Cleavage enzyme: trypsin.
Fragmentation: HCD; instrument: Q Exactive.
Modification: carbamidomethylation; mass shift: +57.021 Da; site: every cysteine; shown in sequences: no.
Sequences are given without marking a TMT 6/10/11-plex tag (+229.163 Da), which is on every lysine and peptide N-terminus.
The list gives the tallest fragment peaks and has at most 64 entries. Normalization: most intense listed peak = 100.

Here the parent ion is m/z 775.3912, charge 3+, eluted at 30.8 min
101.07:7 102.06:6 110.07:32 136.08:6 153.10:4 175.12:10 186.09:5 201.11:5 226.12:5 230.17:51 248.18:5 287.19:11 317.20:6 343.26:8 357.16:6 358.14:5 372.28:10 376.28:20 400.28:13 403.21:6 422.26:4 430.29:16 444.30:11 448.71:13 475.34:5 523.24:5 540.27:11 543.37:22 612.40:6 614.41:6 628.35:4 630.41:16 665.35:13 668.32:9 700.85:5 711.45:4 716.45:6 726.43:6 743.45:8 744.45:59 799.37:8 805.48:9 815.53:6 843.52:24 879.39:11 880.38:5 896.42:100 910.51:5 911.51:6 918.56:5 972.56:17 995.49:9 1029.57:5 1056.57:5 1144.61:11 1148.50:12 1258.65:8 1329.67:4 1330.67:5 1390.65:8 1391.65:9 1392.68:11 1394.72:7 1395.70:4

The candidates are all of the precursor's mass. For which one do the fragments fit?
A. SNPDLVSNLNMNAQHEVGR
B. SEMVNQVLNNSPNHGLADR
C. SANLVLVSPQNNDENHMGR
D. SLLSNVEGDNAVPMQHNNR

D

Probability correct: 0.99
Matched peaks: 175.12: y1+ | 403.21: y3+ | 540.27: y4+ | 668.32: y5+ | 799.37: y6+ | 896.42: y7+ | 448.71: y7++ | 995.49: y8+ | 317.20: b1+ | 430.29: b2+ | 543.37: b3+ | 630.41: b4+ | 744.45: b5+ | 843.52: b6+ | 972.56: b7+ | 1029.57: b8+ | 1144.61: b9+ | 1258.65: b10+ | 523.24: y4-NH3+ | 879.39: y7-NH3+ | 612.40: b4-H2O+ | 726.43: b5-H2O+ | 716.45: a5+ | 186.09: internal NA | 357.16: internal PMQ | 358.14: internal GDNA | 101.07: Imm-Q | 102.06: Imm-E | 110.07: Imm-H | 230.17: cleaved tag